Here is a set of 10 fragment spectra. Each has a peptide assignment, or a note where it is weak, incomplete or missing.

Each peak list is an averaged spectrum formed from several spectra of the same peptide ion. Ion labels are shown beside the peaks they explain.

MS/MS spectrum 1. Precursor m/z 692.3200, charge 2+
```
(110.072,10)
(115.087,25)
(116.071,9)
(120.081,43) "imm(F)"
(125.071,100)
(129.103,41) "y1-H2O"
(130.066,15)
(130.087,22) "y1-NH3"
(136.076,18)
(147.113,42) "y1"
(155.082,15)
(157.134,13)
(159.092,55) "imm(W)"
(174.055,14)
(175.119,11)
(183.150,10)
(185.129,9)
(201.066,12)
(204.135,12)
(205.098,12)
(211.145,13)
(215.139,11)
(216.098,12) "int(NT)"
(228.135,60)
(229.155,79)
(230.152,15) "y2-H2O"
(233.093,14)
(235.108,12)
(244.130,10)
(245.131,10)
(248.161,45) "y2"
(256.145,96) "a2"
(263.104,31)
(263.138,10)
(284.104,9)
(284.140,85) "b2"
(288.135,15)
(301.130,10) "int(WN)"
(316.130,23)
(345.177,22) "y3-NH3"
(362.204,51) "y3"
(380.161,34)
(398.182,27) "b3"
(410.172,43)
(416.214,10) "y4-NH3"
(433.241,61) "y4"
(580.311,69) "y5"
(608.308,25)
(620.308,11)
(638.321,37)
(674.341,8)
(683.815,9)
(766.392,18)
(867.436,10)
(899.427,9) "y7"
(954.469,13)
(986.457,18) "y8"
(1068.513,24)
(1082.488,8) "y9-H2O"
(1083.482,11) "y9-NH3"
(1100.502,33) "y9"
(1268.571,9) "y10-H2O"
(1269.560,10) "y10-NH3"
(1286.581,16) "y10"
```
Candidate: PWNSTW[+31.9898]FANTK
Confidence in the match: high, 95%
Other contenders: none close
Protein match: Small ribosomal subunit protein uS3 (rpsC, P0A7V3)
Protein's organism: Escherichia coli

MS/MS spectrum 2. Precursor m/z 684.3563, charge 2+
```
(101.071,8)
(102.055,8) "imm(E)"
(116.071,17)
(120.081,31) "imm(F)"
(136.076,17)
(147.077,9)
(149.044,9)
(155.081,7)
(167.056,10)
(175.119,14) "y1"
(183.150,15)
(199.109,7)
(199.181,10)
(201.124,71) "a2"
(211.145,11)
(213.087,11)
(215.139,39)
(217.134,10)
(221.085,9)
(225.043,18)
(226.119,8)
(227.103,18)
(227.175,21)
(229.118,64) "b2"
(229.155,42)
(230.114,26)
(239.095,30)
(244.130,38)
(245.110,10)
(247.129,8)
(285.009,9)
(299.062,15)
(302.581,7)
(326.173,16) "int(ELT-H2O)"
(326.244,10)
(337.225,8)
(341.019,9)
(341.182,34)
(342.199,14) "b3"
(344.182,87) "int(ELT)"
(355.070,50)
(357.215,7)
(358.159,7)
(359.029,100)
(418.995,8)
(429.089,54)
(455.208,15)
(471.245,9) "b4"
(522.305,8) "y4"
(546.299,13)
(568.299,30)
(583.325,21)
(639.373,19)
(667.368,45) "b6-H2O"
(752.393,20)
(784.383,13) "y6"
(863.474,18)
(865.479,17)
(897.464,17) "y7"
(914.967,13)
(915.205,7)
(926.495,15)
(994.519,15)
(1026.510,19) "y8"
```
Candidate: DLIELTE[+31.9898]SLFR
Confidence in the match: very high, 99%
Other contenders: none close

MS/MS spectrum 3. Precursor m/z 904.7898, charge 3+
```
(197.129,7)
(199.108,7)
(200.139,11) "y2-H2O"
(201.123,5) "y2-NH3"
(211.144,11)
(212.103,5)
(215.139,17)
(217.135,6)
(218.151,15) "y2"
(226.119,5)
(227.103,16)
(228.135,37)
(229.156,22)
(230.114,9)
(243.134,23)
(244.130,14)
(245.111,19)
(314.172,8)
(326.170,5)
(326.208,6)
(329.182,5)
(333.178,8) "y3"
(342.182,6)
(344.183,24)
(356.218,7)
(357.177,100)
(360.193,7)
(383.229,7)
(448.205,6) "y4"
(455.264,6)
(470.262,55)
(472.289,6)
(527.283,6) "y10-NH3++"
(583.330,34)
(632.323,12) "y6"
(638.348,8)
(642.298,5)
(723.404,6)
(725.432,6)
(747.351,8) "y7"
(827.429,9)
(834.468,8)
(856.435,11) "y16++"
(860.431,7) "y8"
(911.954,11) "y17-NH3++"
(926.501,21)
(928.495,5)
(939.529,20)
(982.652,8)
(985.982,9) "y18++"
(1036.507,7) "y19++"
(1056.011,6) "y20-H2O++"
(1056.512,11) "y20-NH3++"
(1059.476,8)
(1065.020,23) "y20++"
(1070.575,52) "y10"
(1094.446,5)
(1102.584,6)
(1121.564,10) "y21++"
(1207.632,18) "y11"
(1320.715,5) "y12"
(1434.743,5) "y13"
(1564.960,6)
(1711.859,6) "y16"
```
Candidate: AIE[+43.9898]LLGTMQGGYNIHPLIDALDDAK
Confidence in the match: very high, 99%
Other contenders: none close
Protein match: Aconitate hydratase B (acnB, P36683)
Protein's organism: Escherichia coli

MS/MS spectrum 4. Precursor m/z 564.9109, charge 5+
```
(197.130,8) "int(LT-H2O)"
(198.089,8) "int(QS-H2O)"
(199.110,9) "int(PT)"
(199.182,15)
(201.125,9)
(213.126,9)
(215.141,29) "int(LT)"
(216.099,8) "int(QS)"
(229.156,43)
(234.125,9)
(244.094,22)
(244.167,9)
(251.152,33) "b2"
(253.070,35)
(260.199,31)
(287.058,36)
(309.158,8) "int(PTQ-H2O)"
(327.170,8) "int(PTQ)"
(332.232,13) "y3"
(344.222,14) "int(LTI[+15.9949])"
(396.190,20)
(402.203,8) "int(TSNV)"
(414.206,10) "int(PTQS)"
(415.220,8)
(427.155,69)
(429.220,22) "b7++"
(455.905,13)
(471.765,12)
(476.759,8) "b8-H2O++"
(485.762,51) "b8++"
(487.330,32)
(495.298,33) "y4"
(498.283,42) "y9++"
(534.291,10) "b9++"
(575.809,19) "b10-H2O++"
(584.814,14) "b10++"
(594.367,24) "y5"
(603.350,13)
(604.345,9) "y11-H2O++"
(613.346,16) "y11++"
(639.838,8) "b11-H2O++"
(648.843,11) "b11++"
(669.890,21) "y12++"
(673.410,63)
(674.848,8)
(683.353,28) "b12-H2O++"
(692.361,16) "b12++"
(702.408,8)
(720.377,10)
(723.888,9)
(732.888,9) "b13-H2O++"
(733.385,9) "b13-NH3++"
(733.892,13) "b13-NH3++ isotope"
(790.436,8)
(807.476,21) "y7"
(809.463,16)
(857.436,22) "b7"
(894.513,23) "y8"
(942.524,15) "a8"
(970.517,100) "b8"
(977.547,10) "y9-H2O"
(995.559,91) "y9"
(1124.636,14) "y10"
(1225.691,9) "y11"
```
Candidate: LHTYRDAIPTQSVLTI[+15.9949]TSNVVYGKK
Confidence in the match: very high, 99%
Other contenders: none close
Protein match: Formate acetyltransferase 1 (pflB, P09373)
Protein's organism: Escherichia coli

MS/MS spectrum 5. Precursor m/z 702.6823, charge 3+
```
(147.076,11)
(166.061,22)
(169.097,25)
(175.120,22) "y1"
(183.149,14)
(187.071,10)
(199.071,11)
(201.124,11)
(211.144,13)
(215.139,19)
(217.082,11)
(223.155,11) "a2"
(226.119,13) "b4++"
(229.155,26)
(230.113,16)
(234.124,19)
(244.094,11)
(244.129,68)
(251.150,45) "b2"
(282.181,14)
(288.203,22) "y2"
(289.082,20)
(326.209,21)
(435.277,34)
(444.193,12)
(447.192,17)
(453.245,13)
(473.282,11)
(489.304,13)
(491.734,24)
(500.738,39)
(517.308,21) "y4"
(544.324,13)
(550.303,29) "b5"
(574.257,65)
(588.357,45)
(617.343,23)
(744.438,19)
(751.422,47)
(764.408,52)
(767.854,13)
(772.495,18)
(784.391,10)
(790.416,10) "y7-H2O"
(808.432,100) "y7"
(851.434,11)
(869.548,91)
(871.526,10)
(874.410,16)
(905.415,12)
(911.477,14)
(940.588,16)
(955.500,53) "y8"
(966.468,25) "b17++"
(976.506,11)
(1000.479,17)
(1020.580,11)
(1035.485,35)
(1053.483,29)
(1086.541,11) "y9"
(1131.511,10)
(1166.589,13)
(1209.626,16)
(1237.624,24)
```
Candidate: IHAEVPLSE[+43.9898]MFGYATQLR
Confidence in the match: very high, 98%
Other contenders: none close
Protein match: Elongation factor G (fusA, P0A6M8)
Protein's organism: Escherichia coli

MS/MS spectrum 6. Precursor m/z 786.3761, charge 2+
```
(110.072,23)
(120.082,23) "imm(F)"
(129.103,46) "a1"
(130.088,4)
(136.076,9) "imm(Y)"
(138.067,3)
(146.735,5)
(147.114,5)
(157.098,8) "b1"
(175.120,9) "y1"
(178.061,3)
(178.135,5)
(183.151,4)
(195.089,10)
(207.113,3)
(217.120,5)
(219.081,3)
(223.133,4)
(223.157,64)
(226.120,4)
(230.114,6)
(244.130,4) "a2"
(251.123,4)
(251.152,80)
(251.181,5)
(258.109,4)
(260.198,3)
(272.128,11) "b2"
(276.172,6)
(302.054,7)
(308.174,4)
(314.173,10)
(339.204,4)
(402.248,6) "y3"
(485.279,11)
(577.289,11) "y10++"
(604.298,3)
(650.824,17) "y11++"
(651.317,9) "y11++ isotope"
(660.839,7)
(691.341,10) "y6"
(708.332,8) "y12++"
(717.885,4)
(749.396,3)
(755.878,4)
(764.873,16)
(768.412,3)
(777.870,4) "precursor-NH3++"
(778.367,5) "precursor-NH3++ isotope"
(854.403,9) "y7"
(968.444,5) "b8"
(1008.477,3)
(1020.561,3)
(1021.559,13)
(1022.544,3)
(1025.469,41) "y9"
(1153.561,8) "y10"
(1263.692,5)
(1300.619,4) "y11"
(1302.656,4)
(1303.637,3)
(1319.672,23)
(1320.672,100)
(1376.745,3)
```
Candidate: [+43.0058]-IDFKGNYSSDLNR
Confidence in the match: very high, 99%
Other contenders: none close
Protein match: Long-chain fatty acid transport protein (fadL, P10384)
Protein's organism: Escherichia coli

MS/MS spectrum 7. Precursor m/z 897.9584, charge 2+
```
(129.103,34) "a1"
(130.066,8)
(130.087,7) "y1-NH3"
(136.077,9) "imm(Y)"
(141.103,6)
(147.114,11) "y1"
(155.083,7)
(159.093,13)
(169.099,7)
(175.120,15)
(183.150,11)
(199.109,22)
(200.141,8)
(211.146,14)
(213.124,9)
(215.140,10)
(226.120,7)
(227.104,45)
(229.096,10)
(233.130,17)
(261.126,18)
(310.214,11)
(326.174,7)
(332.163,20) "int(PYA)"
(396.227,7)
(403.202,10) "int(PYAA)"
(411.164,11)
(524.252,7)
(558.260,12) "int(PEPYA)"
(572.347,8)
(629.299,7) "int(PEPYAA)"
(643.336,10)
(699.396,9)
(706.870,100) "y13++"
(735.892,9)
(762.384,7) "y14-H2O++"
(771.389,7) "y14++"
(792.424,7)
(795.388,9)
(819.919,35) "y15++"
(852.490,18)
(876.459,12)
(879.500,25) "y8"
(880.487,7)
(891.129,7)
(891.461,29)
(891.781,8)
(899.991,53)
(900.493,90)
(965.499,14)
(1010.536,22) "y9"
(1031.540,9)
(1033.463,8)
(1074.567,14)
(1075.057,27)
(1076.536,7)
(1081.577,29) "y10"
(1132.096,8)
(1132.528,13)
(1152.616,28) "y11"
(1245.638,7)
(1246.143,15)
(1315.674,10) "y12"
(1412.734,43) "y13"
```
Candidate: [+43.0058]-IPEPYAAMGSLEFAKK
Confidence in the match: very high, 99%
Other contenders: none close
Protein match: Glutamate-pyruvate aminotransferase AlaC (alaC, P77434)
Protein's organism: Escherichia coli

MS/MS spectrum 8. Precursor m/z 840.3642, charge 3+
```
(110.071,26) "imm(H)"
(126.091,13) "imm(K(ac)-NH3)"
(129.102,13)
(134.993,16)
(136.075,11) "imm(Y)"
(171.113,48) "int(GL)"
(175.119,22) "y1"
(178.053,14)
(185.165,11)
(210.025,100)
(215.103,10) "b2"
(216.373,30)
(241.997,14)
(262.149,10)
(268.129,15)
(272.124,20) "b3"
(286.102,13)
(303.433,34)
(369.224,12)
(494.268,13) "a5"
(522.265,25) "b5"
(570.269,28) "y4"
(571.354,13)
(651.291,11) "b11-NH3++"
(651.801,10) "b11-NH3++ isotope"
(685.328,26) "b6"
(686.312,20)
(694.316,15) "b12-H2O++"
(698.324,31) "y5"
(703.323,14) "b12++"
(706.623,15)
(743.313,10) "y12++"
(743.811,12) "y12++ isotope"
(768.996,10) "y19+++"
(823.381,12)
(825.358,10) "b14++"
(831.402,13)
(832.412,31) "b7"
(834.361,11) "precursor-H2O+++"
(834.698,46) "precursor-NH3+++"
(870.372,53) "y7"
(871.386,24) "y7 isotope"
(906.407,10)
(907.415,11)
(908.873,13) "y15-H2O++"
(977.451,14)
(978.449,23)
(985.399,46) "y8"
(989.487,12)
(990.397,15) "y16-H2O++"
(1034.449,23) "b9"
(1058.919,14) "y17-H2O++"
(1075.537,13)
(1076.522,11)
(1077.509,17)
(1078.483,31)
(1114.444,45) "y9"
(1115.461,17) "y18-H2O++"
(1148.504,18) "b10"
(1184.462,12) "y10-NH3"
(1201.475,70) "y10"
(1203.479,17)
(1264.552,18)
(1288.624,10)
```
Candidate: VDGLHYFSDNK[+42.0106]SEDGDQTYMR
Confidence in the match: very high, 99%
Other contenders: none close

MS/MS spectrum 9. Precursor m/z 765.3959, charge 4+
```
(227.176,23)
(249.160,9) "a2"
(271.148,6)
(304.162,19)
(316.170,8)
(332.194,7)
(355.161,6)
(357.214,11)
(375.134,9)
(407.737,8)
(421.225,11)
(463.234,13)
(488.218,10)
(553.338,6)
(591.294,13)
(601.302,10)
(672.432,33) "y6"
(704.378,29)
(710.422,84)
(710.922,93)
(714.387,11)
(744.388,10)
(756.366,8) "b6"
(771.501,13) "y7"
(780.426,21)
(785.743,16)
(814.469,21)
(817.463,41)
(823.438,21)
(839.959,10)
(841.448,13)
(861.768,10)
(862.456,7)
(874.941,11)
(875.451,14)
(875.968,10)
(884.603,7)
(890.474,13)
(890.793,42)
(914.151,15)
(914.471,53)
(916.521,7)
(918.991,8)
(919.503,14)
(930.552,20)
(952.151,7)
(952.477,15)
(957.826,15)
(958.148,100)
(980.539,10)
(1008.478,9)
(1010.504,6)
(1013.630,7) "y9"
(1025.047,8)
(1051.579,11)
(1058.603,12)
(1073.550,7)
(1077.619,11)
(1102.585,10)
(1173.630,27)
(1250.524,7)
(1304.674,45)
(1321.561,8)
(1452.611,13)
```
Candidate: YIEVHNPLSTTEAQF[+0.9840]EGQEIVPITLTK
Confidence in the match: low, 60%
Other contenders: none close

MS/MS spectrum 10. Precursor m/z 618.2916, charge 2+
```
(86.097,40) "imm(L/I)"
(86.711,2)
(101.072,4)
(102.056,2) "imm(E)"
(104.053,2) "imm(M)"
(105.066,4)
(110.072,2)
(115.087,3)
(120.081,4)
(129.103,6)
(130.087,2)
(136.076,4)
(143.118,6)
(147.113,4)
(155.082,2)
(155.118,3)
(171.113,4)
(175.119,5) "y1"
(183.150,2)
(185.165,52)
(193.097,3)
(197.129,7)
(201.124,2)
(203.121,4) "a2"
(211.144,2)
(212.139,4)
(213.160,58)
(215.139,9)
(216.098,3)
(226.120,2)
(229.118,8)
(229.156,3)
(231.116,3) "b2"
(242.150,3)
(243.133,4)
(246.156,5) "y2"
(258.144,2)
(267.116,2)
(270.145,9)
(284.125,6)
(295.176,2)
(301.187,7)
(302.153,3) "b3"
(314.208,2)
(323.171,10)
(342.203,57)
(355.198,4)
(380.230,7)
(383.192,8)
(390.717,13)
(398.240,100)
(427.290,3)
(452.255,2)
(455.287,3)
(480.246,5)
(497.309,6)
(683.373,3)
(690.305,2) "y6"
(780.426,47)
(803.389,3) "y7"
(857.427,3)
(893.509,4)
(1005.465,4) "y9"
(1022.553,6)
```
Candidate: VMAMLEEADAR
Confidence in the match: high, 90%
Other contenders: none close

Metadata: The biological source of the sample is Escherichia coli. Fragmented by HCD.